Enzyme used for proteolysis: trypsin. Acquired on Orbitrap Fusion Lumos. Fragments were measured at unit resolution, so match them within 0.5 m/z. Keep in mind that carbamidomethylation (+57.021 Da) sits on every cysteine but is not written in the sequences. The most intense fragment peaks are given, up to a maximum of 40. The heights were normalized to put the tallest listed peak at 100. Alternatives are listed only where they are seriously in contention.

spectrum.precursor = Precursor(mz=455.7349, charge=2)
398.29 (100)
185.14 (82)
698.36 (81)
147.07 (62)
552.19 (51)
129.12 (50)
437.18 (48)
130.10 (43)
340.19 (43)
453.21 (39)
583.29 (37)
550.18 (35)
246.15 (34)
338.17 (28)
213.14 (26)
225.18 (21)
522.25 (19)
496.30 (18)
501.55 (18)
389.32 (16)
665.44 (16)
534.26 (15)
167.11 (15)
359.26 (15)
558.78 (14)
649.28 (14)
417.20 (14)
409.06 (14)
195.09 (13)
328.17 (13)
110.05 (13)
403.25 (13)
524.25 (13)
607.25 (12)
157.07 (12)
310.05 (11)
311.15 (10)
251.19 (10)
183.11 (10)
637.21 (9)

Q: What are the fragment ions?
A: 147.07: y1 +K | 246.15: y2 +V | 359.26: y3 +I | 496.30: y4 +H | 583.29: y5 +S | 698.36: y6 +D | 398.29: y7^2+ +P | 213.14: b2 +DP | 328.17: b3 +D | 552.19: b5 +SH | 129.12: y1-H2O | 195.09: b2-H2O | 310.05: b3-H2O | 534.26: b5-H2O | 185.14: a2 | 110.05: imm H

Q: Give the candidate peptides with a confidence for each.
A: DPDSHIVK
Match probability: 99%
Competing matches: none close

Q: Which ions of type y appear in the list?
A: y1, y2, y3, y4, y5, y6 and y7.

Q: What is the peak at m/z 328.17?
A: The signal at m/z 328.17 corresponds to b3, namely the first 3 residues (DPD), charge 1+.

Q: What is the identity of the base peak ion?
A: Ion: y7^2+. m/z: 398.29. Corresponds to the last 7 residues (PDSHIVK), charge 2+.